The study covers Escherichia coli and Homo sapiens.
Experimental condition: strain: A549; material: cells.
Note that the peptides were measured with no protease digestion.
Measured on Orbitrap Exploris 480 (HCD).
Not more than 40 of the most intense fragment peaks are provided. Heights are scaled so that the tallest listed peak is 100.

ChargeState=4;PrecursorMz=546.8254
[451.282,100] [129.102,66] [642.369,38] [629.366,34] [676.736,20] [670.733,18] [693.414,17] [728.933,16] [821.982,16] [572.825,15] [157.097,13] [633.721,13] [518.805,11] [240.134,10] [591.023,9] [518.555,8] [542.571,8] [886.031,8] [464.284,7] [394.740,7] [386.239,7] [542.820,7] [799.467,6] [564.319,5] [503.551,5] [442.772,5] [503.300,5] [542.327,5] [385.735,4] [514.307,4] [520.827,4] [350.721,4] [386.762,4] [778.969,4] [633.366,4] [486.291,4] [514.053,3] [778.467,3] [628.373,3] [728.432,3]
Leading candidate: GVEKKSVAKLQDERTVRKI
Posterior probability: 0.99
Next best: none
Modified residues: none
Calculated mass: 2183.2750 Da
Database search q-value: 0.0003
Neutral mass: 2183.272 Da
Identified fragments:
386.762	y6++
451.282	y7++
572.825	y9++
693.414	y11++
728.933	y12++
486.291	y12+++
778.467	y13++
821.982	y14++
886.031	y15++
591.023	y15+++
633.721	y16+++
676.736	y17+++
157.097	b2+
542.327	b5+
629.366	b6+
728.432	b7+
799.467	b8+
464.284	b9++
520.827	b10++
642.369	b12++
442.772	y7-NH3++
633.366	b12-H2O++
129.102	a2+
542.571	parent-NH3++++
386.239	internal-EKK
542.820	parent-NH3++++ iso1
778.969	y13++ iso1